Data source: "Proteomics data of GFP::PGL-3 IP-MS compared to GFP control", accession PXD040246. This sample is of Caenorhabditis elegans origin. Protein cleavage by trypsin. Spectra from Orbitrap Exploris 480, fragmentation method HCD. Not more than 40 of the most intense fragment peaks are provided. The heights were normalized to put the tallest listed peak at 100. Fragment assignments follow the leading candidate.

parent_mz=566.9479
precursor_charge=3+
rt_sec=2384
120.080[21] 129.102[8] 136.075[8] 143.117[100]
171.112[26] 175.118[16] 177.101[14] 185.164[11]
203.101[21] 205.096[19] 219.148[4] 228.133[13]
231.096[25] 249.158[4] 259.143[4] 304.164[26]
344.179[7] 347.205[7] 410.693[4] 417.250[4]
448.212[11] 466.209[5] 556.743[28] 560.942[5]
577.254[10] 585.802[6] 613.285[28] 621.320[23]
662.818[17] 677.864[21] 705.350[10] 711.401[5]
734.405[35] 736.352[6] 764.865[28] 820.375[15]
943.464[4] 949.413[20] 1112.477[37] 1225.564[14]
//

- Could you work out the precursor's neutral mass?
  Taking the proton mass 1.00728 off the m/z and then multiplying by 3 gives 1697.822 Da.

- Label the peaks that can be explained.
  imm. F = 120.080, imm. Y = 136.075, a2 = 143.117, b2 = 171.112, y1 = 175.118, int GF-CO = 177.101, int GF = 205.096, b3 = 228.133, int GFV = 304.164, y7++ = 410.693, int LGFV = 417.250, y4 = 448.212, y8-H2O++ = 466.209, y9++ = 556.743, precursor-H2O+++ = 560.942, y5 = 577.254, y10++ = 613.285, y11++ = 662.818, y6 = 705.350, y12++ = 736.352, y13++ = 764.865, y7 = 820.375, y8 = 949.413, y9 = 1112.477, y10 = 1225.564

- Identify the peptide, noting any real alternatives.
  GLGFVIYEDKESADR [99%]

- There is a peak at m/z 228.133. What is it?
  What appears at m/z 228.133 is b3, namely the first 3 residues (GLG), charge 1+.